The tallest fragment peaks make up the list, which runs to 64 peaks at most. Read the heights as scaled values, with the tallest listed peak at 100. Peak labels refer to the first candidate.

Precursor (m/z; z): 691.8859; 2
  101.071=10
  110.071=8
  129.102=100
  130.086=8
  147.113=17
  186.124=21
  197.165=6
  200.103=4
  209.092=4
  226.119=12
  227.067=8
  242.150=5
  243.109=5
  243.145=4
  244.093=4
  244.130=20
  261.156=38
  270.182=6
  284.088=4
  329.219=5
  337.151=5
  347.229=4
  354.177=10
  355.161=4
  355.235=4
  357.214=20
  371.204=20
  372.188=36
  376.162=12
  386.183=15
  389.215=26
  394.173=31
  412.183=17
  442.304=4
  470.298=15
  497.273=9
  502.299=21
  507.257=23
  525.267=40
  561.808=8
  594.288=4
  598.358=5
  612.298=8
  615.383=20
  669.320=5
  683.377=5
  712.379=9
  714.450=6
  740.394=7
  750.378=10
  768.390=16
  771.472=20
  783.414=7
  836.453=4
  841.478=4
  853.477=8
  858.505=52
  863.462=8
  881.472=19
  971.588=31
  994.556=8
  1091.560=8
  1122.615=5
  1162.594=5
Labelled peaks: y1 +K at 147.113 | y2 +N at 261.156 | y3 +Q at 389.215 | y4 +I at 502.299 | y5 +L at 615.383 | y6 +V at 714.450 | y7 +G at 771.472 | y8 +S at 858.505 | y9 +L at 971.588 | b2 +(pyro)-EN(deam) at 227.067 | b3 +G at 284.088 | b4 +K at 412.183 | b5 +L at 525.267 | b6 +S at 612.298 | b7 +G at 669.320 | b8 +V at 768.390 | b9 +L at 881.472 | b10 +I at 994.556 | b11 +Q at 1122.615 | b11^2 at 561.808 | y1-H2O at 129.102 | y1-NH3 at 130.086 | y2-H2O at 243.145 | y2-NH3 at 244.130 | y3-H2O at 371.204 | y3-NH3 at 372.188 | y5-NH3 at 598.358 | y8-NH3 at 841.478 | b4-H2O at 394.173 | b5-H2O at 507.257 | b6-H2O at 594.288 | b8-H2O at 750.378 | b9-H2O at 863.462 | a5 at 497.273 | a8 at 740.394 | a9 at 853.477 | prec-NH3^2 at 683.377 | internal GK at 186.124 | internal IQ at 242.150 | internal QN at 243.109 | internal GVL at 270.182 | internal KLS at 329.219 | internal LIQ at 355.235 | internal LSGV at 357.214 | imm Q at 101.071
Ranked matches:
* (pyro)-EN(deam)GKLSGVLIQNK, probability 99%
Mods: cyclisation to pyroglutamate on the N-terminus and deamidation on N2
Formula: C60H103N17O20
Monoisotopic mass: 1381.7565 Da
Precursor error: +0.5 ppm
Cleavages seen: 11 of 12

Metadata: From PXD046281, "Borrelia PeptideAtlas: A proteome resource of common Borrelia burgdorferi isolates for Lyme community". The specimen is from Borreliella burgdorferi. The sample: run type: fraction series; strain: B31-5A4; extract: total proteome, high pH reversed-phase fractionation; fraction: fraction 4.